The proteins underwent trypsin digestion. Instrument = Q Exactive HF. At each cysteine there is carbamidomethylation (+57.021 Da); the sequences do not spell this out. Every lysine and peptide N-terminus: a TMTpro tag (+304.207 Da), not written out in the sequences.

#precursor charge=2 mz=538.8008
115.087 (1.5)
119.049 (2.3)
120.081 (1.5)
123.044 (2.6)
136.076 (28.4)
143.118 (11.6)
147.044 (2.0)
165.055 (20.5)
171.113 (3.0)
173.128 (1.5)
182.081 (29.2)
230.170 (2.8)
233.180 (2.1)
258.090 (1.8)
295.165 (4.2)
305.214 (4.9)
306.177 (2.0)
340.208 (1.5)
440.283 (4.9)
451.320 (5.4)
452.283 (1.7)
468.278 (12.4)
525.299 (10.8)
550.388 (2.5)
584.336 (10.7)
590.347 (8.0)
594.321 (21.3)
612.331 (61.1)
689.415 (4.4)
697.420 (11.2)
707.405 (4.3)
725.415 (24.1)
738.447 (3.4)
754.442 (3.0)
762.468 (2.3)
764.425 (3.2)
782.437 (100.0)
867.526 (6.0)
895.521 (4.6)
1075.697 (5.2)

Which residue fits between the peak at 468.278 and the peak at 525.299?
Gap 57.021: glycine (G), residue mass 57.021.

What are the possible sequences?
  YGSLGLY (prob. 0.99)

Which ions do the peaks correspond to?
- Imm-Y, 136.076
- int LG-CO, 143.118
- int LG, 171.113
- y1, 182.081
- y2, 295.165
- whole tag, 305.214
- a1, 440.283
- b1, 468.278
- b2, 525.299
- a3, 584.336
- b3-H2O, 594.321
- b3, 612.331
- a4, 697.420
- b4-H2O, 707.405
- b4, 725.415
- a5, 754.442
- b5-H2O, 764.425
- b5, 782.437
- a6, 867.526
- b6, 895.521

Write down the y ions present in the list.
y1 and y2.

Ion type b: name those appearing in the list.
b1, b2, b3, b4, b5 and b6.

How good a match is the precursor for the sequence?
Error in ppm: -0.4 (calculated m/z 538.8010).

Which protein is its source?
DnaJ homolog subfamily C member 5 (Dnajc5, P60905), residues 79 to 85; it is shared, with other genes numbering 1.